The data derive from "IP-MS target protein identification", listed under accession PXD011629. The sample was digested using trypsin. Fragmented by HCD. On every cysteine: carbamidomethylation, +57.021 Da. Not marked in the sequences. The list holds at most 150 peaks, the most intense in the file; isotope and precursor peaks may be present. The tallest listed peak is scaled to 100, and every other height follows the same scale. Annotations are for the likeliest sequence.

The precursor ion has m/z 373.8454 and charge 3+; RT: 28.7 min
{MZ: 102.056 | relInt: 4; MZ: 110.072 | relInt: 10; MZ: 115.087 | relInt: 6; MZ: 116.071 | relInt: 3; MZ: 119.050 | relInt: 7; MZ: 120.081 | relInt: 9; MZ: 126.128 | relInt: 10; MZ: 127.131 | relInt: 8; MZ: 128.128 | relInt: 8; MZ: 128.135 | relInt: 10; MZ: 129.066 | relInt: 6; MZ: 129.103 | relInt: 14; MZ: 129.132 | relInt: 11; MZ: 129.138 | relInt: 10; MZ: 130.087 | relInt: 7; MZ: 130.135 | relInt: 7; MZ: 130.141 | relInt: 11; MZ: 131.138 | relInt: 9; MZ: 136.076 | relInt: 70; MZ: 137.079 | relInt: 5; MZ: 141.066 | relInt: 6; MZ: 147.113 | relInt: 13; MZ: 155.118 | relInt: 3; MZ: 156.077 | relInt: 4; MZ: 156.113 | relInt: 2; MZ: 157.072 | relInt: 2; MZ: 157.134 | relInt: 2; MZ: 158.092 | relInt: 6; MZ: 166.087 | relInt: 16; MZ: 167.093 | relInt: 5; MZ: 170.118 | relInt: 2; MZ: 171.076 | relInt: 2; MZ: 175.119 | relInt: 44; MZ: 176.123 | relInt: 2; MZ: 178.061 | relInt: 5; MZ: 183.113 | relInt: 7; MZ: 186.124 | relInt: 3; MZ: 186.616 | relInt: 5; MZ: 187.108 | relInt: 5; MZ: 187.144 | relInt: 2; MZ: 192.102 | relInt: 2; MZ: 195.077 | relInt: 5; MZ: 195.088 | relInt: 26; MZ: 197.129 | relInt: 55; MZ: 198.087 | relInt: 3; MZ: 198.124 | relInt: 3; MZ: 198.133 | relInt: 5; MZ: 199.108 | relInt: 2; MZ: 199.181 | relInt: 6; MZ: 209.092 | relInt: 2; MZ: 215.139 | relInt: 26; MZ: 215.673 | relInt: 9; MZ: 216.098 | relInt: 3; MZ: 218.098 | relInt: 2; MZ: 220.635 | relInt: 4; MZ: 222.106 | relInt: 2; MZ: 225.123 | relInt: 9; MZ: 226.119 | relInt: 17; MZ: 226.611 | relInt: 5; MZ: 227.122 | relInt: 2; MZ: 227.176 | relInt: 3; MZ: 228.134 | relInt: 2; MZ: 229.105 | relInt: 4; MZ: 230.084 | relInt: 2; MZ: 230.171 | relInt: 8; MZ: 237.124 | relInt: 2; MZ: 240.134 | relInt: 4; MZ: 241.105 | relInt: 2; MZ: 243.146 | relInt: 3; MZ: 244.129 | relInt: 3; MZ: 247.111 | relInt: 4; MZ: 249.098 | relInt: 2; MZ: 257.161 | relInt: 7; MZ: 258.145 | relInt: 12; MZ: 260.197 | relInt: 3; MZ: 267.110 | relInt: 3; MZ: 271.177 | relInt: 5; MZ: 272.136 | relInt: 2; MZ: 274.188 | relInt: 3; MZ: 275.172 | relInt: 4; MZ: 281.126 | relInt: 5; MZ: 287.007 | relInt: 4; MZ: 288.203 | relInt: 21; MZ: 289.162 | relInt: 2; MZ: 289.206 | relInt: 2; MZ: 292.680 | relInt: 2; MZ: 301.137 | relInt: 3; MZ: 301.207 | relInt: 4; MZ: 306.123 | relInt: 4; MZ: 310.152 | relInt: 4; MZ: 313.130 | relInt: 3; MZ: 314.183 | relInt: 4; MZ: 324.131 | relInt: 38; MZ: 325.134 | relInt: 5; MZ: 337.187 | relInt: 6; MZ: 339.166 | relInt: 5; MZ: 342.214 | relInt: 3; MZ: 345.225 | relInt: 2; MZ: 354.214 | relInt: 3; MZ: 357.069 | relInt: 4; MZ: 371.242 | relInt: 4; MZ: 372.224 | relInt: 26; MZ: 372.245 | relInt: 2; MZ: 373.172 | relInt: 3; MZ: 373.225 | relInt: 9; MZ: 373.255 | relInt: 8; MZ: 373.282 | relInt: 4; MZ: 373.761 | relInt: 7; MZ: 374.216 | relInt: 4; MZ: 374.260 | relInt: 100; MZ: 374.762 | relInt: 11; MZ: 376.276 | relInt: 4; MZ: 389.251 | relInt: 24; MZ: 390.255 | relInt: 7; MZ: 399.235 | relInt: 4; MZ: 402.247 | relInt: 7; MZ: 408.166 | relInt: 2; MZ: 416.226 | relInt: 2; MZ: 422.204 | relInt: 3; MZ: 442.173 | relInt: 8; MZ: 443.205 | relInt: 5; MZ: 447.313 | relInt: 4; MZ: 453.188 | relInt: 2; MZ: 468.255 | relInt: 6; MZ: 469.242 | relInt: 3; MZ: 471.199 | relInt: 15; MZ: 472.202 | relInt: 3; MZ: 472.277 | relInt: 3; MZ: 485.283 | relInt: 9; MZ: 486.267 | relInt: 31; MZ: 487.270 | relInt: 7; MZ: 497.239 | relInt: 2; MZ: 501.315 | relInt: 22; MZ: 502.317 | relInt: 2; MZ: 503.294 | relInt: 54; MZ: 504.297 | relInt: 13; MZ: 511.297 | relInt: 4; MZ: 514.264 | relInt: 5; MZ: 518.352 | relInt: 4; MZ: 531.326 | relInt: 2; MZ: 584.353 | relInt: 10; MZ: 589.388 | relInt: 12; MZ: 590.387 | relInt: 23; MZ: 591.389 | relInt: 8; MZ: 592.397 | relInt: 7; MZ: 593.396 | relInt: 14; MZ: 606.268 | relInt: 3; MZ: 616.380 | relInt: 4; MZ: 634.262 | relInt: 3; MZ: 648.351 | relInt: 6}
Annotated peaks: imm. E = 102.056; imm. H = 110.072; imm. F = 120.081; y1-H2O+ = 129.103; y1-NH3+ = 130.087; imm. Y = 136.076; imm. Y isotope = 137.079; y1+ = 147.113; a2+ = 167.093; y3++ = 186.616; b2+ = 195.088; y2-H2O+ = 257.161; y2-NH3+ = 258.145; y2+ = 275.172; b3-H2O+ = 306.123; b3+ = 324.131; b3+ isotope = 325.134; y3-H2O+ = 354.214; y3+ = 372.224; y3+ isotope = 373.225; a4+ = 443.205; b4-H2O+ = 453.188; y4-H2O+ = 468.255; y4-NH3+ = 469.242; b4+ = 471.199; b4+ isotope = 472.202; y4+ = 486.267; y4+ isotope = 487.270; a5+ = 606.268; b5+ = 634.262
Suggested sequence: GHEFYNPQK - 0.99
Mods: none
Molecular formula: C51H70N14O15
Error: -0.1 ppm
Explained intensity: 28%
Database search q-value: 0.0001
Protein match: mRNA export factor RAE1 (RAE1, P78406)
Position in protein: 341-349
Organism: Homo sapiens
Precursor neutral mass: 1118.514 Da